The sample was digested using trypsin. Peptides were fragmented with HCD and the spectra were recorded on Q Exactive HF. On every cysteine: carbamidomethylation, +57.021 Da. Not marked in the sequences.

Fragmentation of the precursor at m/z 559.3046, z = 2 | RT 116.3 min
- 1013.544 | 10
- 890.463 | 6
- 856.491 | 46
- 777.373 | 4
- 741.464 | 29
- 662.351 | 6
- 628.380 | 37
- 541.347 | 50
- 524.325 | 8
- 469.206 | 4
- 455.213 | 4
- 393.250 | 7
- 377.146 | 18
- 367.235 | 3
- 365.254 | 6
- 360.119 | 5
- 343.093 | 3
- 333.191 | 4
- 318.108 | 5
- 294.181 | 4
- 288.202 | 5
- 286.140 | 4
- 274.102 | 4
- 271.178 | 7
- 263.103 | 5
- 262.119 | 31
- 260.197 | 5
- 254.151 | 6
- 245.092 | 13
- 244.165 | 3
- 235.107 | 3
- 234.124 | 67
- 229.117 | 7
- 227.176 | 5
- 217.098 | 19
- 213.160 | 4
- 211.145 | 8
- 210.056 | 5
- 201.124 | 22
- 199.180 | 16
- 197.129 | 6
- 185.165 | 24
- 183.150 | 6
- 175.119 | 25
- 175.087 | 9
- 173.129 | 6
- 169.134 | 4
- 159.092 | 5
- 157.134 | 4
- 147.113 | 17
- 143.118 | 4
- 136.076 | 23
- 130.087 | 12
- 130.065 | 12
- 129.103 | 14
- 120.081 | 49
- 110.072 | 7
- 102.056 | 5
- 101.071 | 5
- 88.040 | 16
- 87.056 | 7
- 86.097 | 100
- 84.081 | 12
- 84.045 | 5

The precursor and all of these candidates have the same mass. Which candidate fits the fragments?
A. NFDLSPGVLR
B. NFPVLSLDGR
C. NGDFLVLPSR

Final answer: A, NFDLSPGVLR.

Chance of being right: 99%
Peak identities:
mz,ion
86.097,immonium L/I
87.056,a1
88.040,immonium D
120.081,immonium F
173.129,LS-28 internal
175.119,y1
185.165,VL-28 internal
201.124,LS internal
213.160,VL internal
229.117,DL internal
234.124,a2
235.107,FD-28 internal
245.092,b2-17
254.151,PGV internal
262.119,b2
263.103,FD internal
271.178,y5^2+
288.202,y2
360.119,b3-17
367.235,PGVL internal
377.146,b3
524.325,y5-17
541.347,y5
628.380,y6
741.464,y7
856.491,y8